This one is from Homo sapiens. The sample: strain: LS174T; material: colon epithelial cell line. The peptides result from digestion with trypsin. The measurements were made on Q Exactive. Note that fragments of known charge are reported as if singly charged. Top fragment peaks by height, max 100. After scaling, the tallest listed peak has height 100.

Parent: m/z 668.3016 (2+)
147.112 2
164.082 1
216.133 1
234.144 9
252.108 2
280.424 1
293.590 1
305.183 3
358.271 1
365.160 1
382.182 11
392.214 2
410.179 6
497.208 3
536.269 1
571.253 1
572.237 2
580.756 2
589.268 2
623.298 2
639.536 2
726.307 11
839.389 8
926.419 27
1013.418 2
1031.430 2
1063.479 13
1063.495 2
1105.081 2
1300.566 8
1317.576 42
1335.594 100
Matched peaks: 147.112 [y1 +K] | 234.144 [y2 +S] | 305.183 [y3 +A] | 392.214 [y4 +S] | 536.269 [y6 +GS] | 623.298 [y7 +S] | 726.307 [y8 +C] | 839.389 [y9 +L] | 926.419 [y10 +S] | 1063.479 [y11 +H] | 589.268 [y12 2+ +N] | 410.179 [b4] | 497.208 [b5 +S] | 1031.430 [b11] | 216.133 [y2-H2O] | 580.756 [y12-NH3 2+] | 1013.418 [b11-H2O] | 382.182 [a4] | 1335.594 [parent]
Best hit: ASNHSLCSGSSASK
Posterior probability: 0.99
Formula: C51H86N18O22S
Backbone bonds with an ion: 11 of 13
From protein: Serine/threonine-protein kinase/endoribonuclease IRE1 (ERN1, O75460)
Taxon: Homo sapiens
Observed mass: 1334.589 Da
Residues whose order the peaks leave open: A1-S2, G9-S10